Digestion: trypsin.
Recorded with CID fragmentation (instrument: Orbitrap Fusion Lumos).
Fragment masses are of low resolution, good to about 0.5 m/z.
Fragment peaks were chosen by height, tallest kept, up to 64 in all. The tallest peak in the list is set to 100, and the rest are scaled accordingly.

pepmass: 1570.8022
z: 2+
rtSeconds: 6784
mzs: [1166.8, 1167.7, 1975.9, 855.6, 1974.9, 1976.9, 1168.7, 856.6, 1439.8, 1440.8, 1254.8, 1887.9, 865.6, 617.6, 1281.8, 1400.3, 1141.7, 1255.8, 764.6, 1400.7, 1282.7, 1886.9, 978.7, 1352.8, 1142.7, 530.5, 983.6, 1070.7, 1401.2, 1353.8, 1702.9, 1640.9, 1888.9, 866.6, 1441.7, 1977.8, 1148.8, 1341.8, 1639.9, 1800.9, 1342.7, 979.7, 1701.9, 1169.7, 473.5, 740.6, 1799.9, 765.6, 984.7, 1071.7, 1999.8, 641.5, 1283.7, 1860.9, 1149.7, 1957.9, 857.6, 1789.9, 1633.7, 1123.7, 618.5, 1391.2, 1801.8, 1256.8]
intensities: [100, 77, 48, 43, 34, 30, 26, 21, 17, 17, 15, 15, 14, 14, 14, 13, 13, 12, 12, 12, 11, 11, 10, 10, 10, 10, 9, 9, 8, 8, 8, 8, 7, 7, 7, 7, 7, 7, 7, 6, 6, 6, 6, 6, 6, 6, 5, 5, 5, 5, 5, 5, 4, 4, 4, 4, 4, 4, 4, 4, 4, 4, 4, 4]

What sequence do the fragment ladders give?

Precursor m/z = 1570.8022, charge = 2+, neutral mass = 3139.590 Da.

y series, C-terminal residue first, counted from water plus a proton (19.018):
y2 473.5: +454.5 = a gap (could be K(+229.16) + P, in either order)
y3 530.5: +57.0 = G
y4 617.6: +87.1 = S
y5 764.6: +147.0 = F
y6 865.6: +101.0 = T
y7 978.7: +113.1 = L/I
y9 1166.8: +188.1 = a gap (could be G + M, or S + T, in either order)
y10 1281.8: +115.0 = D
y11 1352.8: +71.0 = A
y12 1439.8: +87.0 = S
y14 1639.9: +200.1 = a gap (could be A + E, or L/I + S, or T + V, in either order)
y15 1799.9: +160.0 = C(+57.02)
y16 1886.9: +87.0 = S
Final y -> MH+: 1253.7 = a gap, not read here

With a proton (1.007) as the starting point, the b ladder from the N-terminus reads:
b(n) 641.5: +640.5 = a gap, not read here
b(n) 740.6: +99.1 = V
b(n) 855.6: +115.0 = D
b(n) 983.6: +128.0 = Q
b(n) 1070.7: +87.1 = S
b(n) 1141.7: +71.0 = A
b(n) 1254.8: +113.1 = L/I
b(n) 1341.8: +87.0 = S
b(n) 1701.9: +360.1 = a gap, not read here
b(n) 1974.9: +273.0 = a gap (could be C(+57.02) + L/I, or S + W, in either order)

The steps fix <640.5>VDQSALSC[Carbamidomethyl]<200.1>SAD<188.1>LTFSG<454.5>, where a mass stands for residues that they leave open. Any L could be I.

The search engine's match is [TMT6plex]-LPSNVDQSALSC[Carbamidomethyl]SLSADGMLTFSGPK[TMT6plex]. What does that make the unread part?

The gap of 640.5 is [TMT6plex]-LPSN, calculated 640.375.
The gap of 200.1 is SL, calculated 200.116.
The gap of 188.1 is GM, calculated 188.062.
The gap of 454.5 is PK[TMT6plex], calculated 454.311.
Total: 3139.594 Da calculated, 3139.590 Da from the precursor.

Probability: 0.99
Marked peaks:
y2 473.5
y3 530.5
y4 617.6
y4 iso1 618.5
b4 641.5
b5 740.6
y5 764.6
y5 iso1 765.6
b6 855.6
b6 iso1 856.6
y6 865.6
y6 iso1 866.6
y7 978.7
y7 iso1 979.7
b7 983.6
b7 iso1 984.7
b8 1070.7
b8 iso1 1071.7
b9-H2O 1123.7
b9 1141.7
b9 iso1 1142.7
y9-H2O 1148.8
y9 1166.8
y9 iso1 1167.7
b10 1254.8
b10 iso1 1255.8
y10 1281.8
y10 iso1 1282.7
b11 1341.8
b11 iso1 1342.7
y11 1352.8
y11 iso1 1353.8
y12 1439.8
y12 iso1 1440.8
y14 1639.9
y14 iso1 1640.9
b14 1701.9
y15 1799.9
y15 iso1 1800.9
y16 1886.9
y16 iso1 1887.9
b17 1974.9
b17 iso1 1975.9